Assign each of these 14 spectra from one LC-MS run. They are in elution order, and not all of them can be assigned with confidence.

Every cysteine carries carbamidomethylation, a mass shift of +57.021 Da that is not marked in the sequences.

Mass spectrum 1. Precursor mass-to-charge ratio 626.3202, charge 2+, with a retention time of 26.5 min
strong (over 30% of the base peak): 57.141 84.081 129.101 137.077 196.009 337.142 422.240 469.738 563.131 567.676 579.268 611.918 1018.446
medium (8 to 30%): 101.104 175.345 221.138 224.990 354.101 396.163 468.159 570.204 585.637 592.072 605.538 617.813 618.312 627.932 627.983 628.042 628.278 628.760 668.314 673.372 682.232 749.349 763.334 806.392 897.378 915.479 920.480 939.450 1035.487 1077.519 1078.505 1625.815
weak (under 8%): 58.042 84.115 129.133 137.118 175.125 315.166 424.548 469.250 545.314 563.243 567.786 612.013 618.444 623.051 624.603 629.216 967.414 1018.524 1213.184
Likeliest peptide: no confident match

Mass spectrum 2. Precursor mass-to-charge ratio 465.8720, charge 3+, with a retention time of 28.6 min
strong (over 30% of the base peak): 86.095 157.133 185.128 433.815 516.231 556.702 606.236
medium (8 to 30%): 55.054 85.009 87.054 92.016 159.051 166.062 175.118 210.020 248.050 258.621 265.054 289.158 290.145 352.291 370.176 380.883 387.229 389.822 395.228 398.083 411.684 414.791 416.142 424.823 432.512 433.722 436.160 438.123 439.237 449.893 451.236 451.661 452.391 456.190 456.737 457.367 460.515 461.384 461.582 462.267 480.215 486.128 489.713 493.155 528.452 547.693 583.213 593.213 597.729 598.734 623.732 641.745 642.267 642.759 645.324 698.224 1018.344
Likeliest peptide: LAVSDEENPEDR, carrying a sodium ion in place of a proton (+21.982 Da) at an undetermined site - 40%
Peak labels: 86.095 is imm L/I | 87.054 is imm N | 157.133 is a(2) | 175.118 is y(1) | 185.128 is b(2) | 258.621 is y(4)++ | 290.145 is y(2) | 516.231 is y(4) | 547.693 is y(9)-H2O++ | 556.702 is y(9)++ | 597.729 is y(10)-NH3++ | 606.236 is y(10)++ | 641.745 is y(11)++

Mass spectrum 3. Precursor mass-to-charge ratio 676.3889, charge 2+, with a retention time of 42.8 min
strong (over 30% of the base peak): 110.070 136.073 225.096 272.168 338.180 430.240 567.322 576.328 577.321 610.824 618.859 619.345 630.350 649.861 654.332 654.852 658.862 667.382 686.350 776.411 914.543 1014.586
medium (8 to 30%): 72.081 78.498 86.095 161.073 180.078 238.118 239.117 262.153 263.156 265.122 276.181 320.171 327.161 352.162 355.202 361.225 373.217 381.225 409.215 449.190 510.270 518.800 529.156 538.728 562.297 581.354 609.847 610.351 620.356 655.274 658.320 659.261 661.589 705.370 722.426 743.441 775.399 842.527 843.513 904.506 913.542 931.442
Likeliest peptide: LSHTAVLTVGTRP - 99%
Mods: none | Molecular formula: C59H102N18O18 | Explained intensity: 47% | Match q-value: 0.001 | Source protein: Acetyl transferase (hat-1, I3R862) | Residues: 158-170
Peak labels: 72.081 is imm V | 86.095 is imm L/I | 110.070 is imm H | 225.096 is int(SH) | 272.168 is y(2) | 320.171 is b(3)-H2O | 338.180 is b(3) | 355.202 is y(3)-H2O | 373.217 is y(3) | 409.215 is int(HTAV) | 430.240 is y(4) | 510.270 is b(5) | 567.322 is y(11)-H2O++ | 576.328 is y(11)++ | 609.847 is b(12)-H2O++ | 610.351 is b(12)-NH3++ | 618.859 is b(12)++ | 630.350 is y(6) | 667.382 is p-H2O++ | 722.426 is b(7) | 743.441 is y(7) | 913.542 is y(9) | 1014.586 is y(10)

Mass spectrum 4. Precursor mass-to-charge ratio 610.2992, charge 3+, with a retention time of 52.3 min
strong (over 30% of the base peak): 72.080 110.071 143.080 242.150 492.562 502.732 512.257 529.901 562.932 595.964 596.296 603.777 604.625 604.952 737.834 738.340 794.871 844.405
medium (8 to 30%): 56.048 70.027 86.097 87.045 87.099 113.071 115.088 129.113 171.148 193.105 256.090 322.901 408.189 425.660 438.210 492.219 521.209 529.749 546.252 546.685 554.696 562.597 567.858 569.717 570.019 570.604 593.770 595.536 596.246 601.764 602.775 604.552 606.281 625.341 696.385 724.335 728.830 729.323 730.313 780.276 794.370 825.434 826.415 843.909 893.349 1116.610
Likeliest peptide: [Carbamyl]-VVLHMDHEEAIEHAR - 85%
Mods: carbamylation on the N-terminus | Molecular formula: C77H121N25O25S | Explained intensity: 46% | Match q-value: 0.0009 | Source protein: DUF302 domain-containing protein (HFX_0694, I3R2F7) | Residues: 20-34
Peak labels: 72.080 is imm V | 86.097 is imm L/I | 110.071 is imm H | 115.088 is a(1) | 129.113 is imm R | 143.080 is b(1) | 242.150 is b(2) | 438.210 is b(7)++ | 492.219 is y(12)+++ | 502.732 is b(8)++ | 512.257 is y(4) | 593.770 is b(10)-H2O++ | 602.775 is b(10)++ | 603.777 is y(10)++ | 604.625 is p-NH3+++ | 625.341 is y(5) | 696.385 is y(6) | 728.830 is y(12)-H2O++ | 729.323 is y(12)-NH3++ | 737.834 is y(12)++ | 738.340 is y(12)++ isotope | 794.370 is y(13)++ | 825.434 is y(7) | 843.909 is y(14)++ | 844.405 is y(14)++ isotope

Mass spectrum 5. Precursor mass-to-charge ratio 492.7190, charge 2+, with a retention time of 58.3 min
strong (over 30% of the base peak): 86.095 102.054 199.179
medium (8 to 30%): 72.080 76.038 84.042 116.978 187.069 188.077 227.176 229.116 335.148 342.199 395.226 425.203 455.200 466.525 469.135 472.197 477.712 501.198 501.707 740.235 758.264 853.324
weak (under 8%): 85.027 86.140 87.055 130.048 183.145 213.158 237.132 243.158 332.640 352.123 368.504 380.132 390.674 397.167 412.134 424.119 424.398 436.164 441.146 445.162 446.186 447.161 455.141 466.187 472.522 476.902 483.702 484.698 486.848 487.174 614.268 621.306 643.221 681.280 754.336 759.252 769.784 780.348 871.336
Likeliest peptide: LLDAMDVEG plus a sodium ion in place of a proton (+21.982 Da), site not determined - 90%
Source protein: Poly(3-hydroxyalkanoate) polymerase subunit PhaE (phaE, I3R9Z3) | Residues: 174-182
Peak labels: 72.080 is imm V | 76.038 is y(1) | 86.095 is imm L/I | 102.054 is imm E | 187.069 is y(2)-H2O | 199.179 is a(2) | 227.176 is b(2) | 229.116 is int(LD) | 342.199 is b(3) | 395.226 is b(4)-H2O | 483.702 is p-H2O++ | 643.221 is y(6) | 681.280 is b(6) | 740.235 is y(7)-H2O | 758.264 is y(7) | 780.348 is b(7) | 853.324 is y(8)-H2O | 871.336 is y(8)

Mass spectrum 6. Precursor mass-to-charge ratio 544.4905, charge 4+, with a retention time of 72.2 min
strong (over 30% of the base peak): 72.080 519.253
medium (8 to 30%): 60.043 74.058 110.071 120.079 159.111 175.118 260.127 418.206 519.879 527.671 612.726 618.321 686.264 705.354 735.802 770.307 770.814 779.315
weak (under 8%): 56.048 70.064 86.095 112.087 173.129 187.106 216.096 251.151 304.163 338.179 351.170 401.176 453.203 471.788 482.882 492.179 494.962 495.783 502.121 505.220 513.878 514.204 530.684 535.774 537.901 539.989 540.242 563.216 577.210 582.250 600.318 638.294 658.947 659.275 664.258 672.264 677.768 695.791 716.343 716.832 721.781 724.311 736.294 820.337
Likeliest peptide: SLHDEFGDDVAFVSVTNER plus a calcium ion in place of two protons (+37.947 Da), site not determined - 90%
Source protein: Thioredoxin (trxA, I3R404) | Residues: 101-119
Peak labels: 60.043 is a(1) | 72.080 is imm V | 86.095 is imm L/I | 110.071 is imm H | 112.087 is imm R-NH3 | 120.079 is imm F | 173.129 is a(2) | 175.118 is y(1) | 216.096 is int(TN) | 251.151 is int(LH) | 260.127 is y(4)++ | 304.163 is y(2) | 338.179 is b(3) | 401.176 is y(3)-NH3 | 418.206 is y(3) | 453.203 is b(4) | 519.253 is y(4) | 527.671 is b(9)++ | 539.989 is p-H2O++++ | 540.242 is p-NH3++++ | 577.210 is b(10)++ | 582.250 is b(5) | 600.318 is y(5)-H2O | 612.726 is b(11)++ | 618.321 is y(5) | 658.947 is y(17)+++ | 686.264 is b(12)++ | 705.354 is y(6) | 735.802 is b(13)++ | 770.307 is b(14)-H2O++ | 770.814 is b(14)-H2O++ isotope | 779.315 is b(14)++

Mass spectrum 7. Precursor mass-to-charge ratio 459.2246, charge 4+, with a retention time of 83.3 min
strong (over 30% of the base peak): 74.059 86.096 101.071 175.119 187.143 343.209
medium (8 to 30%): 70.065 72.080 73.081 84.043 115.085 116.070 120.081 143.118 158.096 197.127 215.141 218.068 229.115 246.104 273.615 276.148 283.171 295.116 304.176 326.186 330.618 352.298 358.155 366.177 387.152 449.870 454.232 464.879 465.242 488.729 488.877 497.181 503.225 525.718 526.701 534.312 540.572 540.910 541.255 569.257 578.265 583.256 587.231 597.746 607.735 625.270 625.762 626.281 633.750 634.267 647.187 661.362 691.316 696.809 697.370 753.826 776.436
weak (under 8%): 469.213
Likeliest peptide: TLLDDIIAEDEPQPAR with a potassium ion in place of a proton (+37.956 Da) (unlocalised) - 40%
Peak labels: 70.065 is imm P | 74.059 is a(1) | 84.043 is imm E-H2O | 86.096 is imm L/I | 101.071 is imm Q | 175.119 is y(1) | 187.143 is a(2) | 197.127 is b(2)-H2O | 215.141 is b(2) | 276.148 is y(5)-NH3++ | 326.186 is y(3)-NH3 | 343.209 is y(3) | 454.232 is y(4)-NH3 | 525.718 is y(9)++ | 697.370 is y(6) | 753.826 is y(13)++

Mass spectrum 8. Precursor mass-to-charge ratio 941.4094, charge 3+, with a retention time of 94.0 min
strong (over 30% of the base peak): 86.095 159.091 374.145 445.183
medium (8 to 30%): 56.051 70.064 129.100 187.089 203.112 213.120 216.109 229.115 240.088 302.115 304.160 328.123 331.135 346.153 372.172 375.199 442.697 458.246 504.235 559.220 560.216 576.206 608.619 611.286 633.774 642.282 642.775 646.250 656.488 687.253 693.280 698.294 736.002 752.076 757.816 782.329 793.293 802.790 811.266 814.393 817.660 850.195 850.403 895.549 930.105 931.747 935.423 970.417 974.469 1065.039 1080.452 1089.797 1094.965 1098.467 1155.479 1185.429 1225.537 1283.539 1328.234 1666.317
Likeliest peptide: [Carbamyl]-SGWANSEYMDLIEQGQSTYDEAER - 90%
Mods: carbamylation on the N-terminus | Molecular formula: C118H172N32O47S | Explained intensity: 49% | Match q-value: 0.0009 | Source protein: ABC transporter substrate-binding protein (oppA, I3R270) | Residues: 497-520
Peak labels: 86.095 is imm L/I | 159.091 is imm W | 229.115 is int(DL) | 304.160 is y(2) | 346.153 is a(3) | 374.145 is b(3) | 375.199 is y(3) | 445.183 is b(4) | 504.235 is y(4) | 559.220 is b(5) | 633.774 is y(11)-NH3++ | 642.282 is y(11)++ | 646.250 is b(6) | 698.294 is y(12)-NH3++ | 782.329 is y(6) | 970.417 is y(8) | 1080.452 is y(9)-H2O | 1098.467 is y(9) | 1155.479 is y(10) | 1283.539 is y(11)

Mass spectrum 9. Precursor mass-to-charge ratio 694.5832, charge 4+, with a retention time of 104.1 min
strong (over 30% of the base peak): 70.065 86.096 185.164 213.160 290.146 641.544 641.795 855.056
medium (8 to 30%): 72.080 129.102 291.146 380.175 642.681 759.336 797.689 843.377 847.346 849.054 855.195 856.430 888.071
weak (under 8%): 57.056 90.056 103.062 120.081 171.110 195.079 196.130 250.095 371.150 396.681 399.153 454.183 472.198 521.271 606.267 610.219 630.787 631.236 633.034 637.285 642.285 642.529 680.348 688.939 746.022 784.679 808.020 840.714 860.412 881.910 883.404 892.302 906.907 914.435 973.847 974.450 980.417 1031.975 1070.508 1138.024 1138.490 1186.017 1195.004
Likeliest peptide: unidentified

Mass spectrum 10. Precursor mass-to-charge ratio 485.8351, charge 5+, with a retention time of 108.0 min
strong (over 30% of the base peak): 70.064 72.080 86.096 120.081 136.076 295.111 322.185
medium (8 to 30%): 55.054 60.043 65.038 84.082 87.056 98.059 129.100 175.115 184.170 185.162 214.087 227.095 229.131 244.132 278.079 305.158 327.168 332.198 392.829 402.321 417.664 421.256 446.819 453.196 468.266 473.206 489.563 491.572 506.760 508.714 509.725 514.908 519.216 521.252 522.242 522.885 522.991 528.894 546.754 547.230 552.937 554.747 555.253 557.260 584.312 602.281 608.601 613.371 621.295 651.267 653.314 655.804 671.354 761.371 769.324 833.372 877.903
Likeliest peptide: FM[Oxidation]LVDDKLPELDNVASYVFR with a calcium ion in place of two protons (+37.947 Da); the site is not settled - 40%
Peak labels: 60.043 is imm S | 70.064 is imm P | 72.080 is imm V | 84.082 is imm K-NH3 | 86.096 is imm L/I | 87.056 is imm N | 120.081 is imm F | 136.076 is imm Y | 295.111 is b(2) | 305.158 is y(2)-NH3 | 322.185 is y(2) | 327.168 is y(5)-H2O++ | 421.256 is y(3) | 554.747 is y(9)++ | 555.253 is y(9)++ isotope | 584.312 is y(4) | 602.281 is y(10)-H2O++ | 671.354 is y(5) | 833.372 is b(14)-H2O++ | 877.903 is b(15)++

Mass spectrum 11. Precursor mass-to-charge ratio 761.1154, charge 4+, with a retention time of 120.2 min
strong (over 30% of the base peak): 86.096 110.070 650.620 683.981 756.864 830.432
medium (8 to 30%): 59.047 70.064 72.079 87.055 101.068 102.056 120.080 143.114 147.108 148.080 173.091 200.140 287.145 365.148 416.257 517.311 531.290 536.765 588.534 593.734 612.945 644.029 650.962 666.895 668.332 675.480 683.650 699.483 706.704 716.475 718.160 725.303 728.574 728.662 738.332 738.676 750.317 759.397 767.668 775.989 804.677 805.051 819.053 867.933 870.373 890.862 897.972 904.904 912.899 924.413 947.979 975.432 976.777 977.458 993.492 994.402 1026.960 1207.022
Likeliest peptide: IGDLATNLAQYAIDAEHDVYAEVDIQR + a potassium ion in place of a proton (+37.956 Da) (site open) - 40%
Peak labels: 72.079 is imm V | 86.096 is imm L/I | 87.055 is imm N | 102.056 is imm E | 110.070 is imm H | 416.257 is y(3) | 531.290 is y(4) | 759.397 is y(6) | 830.432 is y(7) | 975.432 is b(18)++ | 976.777 is y(26)+++ | 993.492 is y(8)

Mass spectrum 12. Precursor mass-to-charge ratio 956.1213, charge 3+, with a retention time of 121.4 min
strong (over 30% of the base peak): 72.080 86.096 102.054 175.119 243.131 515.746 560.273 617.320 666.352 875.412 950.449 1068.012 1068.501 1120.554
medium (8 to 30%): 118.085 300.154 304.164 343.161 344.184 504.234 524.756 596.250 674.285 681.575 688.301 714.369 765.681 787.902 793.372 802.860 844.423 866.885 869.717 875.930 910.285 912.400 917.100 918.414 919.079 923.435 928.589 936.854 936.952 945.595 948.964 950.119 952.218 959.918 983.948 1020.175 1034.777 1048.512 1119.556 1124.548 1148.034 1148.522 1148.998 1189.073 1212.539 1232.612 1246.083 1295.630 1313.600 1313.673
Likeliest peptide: LETVESELHDIAVEEGEFLLAAEER and a potassium ion in place of a proton (+37.956 Da), position not fixed by the fragments - 40%
Peak labels: 72.080 is imm V | 86.096 is imm L/I | 102.054 is imm E | 175.119 is y(1) | 243.131 is b(2) | 300.154 is int(DIA) | 304.164 is y(2) | 344.184 is b(3) | 504.234 is y(4) | 596.250 is b(10)++ | 688.301 is b(12)++ | 793.372 is b(14)-H2O++ | 866.885 is b(15)++ | 875.412 is y(23)+++ | 950.119 is p-H2O+++ | 950.449 is p-NH3+++ | 959.918 is b(17)++ | 1148.034 is y(20)++ | 1212.539 is y(21)++

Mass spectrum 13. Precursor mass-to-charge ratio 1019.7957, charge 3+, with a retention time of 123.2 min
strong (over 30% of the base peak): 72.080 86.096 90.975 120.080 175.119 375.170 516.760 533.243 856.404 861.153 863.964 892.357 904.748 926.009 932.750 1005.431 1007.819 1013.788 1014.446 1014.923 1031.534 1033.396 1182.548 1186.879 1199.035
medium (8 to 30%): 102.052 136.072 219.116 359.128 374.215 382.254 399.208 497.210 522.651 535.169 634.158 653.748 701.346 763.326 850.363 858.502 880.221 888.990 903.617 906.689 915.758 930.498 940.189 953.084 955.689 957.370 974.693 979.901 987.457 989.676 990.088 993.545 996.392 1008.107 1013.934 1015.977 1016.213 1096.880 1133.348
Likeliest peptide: DFLDGLPEALEEYHDMITSNEILQAR + a calcium ion in place of two protons (+37.947 Da) (site open) - 40%
Peak labels: 86.096 is imm L/I | 120.080 is imm F | 175.119 is y(1) | 374.215 is y(3) | 930.498 is y(8) | 957.370 is b(16)++ | 996.392 is b(9) | 1013.788 is p-H2O+++ | 1013.934 is b(17)++ | 1031.534 is y(9) | 1199.035 is y(20)++

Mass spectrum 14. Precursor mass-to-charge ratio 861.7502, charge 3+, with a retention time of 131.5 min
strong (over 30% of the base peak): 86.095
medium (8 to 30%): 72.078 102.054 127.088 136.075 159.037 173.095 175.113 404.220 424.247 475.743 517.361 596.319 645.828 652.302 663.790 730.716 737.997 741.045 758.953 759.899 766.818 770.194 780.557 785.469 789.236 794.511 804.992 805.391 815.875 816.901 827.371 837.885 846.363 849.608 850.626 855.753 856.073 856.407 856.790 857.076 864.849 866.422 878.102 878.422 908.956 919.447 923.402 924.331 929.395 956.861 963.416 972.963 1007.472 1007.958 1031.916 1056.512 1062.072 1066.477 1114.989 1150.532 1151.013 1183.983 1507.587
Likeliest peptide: IGIASQAVGLAQAALDDAIDYANER and a calcium ion in place of two protons (+37.947 Da), position not fixed by the fragments - 40% or EDHYKINGEYVDEVM[Oxidation]MAVRLR - 20%
Another sequence also explains some of the peaks.
Peak labels (first sequence): 72.078 is imm V | 86.095 is imm L/I | 102.054 is imm E | 136.075 is imm Y | 424.247 is b(5)-H2O | 652.302 is y(5) | 855.753 is p-H2O+++ | 856.073 is p-NH3+++ | 856.407 is p-NH3+++ isotope | 963.416 is y(18)-NH3++ | 1007.472 is y(19)++ | 1066.477 is y(9) | 1114.989 is y(21)++ | 1150.532 is y(22)++

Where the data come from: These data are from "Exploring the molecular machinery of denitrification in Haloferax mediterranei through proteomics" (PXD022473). The sample comes from Haloferax mediterranei ATCC 33500. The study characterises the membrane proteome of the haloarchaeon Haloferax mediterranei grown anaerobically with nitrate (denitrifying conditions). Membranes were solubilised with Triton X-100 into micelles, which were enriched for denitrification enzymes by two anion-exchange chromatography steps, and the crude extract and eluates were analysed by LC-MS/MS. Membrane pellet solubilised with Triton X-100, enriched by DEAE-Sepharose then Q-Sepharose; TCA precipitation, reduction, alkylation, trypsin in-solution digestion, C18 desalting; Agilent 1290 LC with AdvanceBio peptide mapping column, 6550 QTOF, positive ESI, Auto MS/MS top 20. Protease used: trypsin. Fragmentation used: CID.